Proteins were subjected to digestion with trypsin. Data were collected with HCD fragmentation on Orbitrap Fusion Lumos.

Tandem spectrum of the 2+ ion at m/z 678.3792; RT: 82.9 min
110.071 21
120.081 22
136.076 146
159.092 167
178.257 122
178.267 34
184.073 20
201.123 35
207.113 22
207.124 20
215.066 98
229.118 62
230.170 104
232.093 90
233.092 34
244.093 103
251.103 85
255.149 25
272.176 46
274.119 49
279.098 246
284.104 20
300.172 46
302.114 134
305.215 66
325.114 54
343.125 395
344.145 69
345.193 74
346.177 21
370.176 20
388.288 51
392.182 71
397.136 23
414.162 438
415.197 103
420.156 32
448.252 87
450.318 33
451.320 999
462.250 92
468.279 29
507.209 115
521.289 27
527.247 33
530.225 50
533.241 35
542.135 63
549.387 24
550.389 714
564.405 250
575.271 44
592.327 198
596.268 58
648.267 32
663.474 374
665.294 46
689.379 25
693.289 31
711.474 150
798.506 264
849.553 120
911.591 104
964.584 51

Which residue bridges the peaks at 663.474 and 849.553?
The match is tryptophan (W): gap 186.079, residue mass 186.079.

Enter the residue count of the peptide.
8 amino acid residues.

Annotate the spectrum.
{"136.076": "Imm-Y", "159.092": "Imm-W", "201.123": "int(DL-CO)", "229.118": "int(DL)", "251.103": "a2", "272.176": "int(WL-CO)", "274.119": "int(DW-CO)", "279.098": "b2", "300.172": "int(WL)", "302.114": "int(DW)", "305.215": "tag ion", "344.145": "int(DLD)", "392.182": "b3", "415.197": "int(LDW)", "451.320": "y1", "507.209": "b4", "530.225": "int(DLDW)", "550.389": "y2", "663.474": "y3", "665.294": "a5", "693.289": "b5", "849.553": "y4", "964.584": "y5"}

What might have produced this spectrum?
YDLDWLVK(tmtpro)
Match probability: 0.99

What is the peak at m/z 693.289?
m/z 693.289 represents b5, namely the first 5 residues (YDLDW), charge 1+.

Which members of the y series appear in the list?
y1, y2, y3, y4 and y5.

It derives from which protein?
Trimethyllysine dioxygenase, mitochondrial (Tmlhe, Q91ZE0), residues 128 to 135.

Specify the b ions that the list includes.
b2, b3, b4 and b5.